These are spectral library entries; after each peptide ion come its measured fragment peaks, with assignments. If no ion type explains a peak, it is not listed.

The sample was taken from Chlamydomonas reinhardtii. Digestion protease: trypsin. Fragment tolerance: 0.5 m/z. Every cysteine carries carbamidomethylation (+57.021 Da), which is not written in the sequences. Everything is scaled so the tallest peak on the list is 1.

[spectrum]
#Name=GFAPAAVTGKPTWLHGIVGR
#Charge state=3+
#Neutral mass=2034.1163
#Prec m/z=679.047
m/z	Relative intensity	Ion
568.5	0.03	y10 2+
587.7	1.00	y17 3+
611.4	0.30	y18 3+
638.4	0.03	y6
661.2	0.14	y12 2+
711.8	0.12	y13 2+
768.2	0.03	b15 2+
832.3	0.04	y16 2+
880.8	0.24	y17 2+
916.3	0.04	y18 2+
Probability correct: 99%

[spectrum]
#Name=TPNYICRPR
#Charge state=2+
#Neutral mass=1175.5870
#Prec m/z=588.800
m/z	Relative intensity	Ion
272.1	0.20	y2
571.3	1.00	b5-H2O or y4-NH3
579.5	0.98	precursor-H2O 2+
684.4	0.23	y5-NH3
701.4	0.17	y5
Probability correct: 98%